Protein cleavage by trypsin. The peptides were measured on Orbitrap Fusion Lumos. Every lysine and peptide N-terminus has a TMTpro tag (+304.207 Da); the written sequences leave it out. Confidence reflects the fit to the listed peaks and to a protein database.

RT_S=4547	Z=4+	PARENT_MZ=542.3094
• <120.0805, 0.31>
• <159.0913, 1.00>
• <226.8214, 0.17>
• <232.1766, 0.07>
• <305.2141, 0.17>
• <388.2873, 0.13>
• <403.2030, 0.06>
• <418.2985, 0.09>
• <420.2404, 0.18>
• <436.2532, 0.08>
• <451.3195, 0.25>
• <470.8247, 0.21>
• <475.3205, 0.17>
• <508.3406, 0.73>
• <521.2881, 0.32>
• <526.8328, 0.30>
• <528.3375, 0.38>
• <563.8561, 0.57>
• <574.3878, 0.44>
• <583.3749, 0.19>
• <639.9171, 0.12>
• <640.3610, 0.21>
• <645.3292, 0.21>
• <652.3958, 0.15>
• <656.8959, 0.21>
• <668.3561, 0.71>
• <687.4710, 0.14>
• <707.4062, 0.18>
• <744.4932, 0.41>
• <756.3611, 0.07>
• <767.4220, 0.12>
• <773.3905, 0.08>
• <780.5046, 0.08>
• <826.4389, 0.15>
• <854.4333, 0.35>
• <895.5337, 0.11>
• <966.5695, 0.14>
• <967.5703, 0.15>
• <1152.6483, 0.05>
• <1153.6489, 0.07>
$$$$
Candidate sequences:
1) DTFWWADKGK (prob. 99%)
Modifications: only the fixed ones | Formula: C84[13C]21H155N17[15N]6O25 | Theoretical neutral mass: 2165.2091 Da | Precursor mass error: -0.3 ppm
Ion assignments:
* 120.0805 = imm F
* 159.0913 = imm W
* 305.2141 = intact tag
* 420.2404 = b1
* 451.3195 = y1
* 470.8247 = y3(2+)
* 508.3406 = y2
* 521.2881 = b2
* 528.3375 = y4(2+)
* 563.8561 = y5(2+)
* 640.3610 = a3
* 656.8959 = y6(2+)
* 668.3561 = b3
* 826.4389 = a4
* 854.4333 = b4
Another precursor seems to contribute: MLSAFQLENNR, 3+, precursor 542.96. Ions: y3 403.2030, y5 645.3292, b4 707.4062, y6 773.3905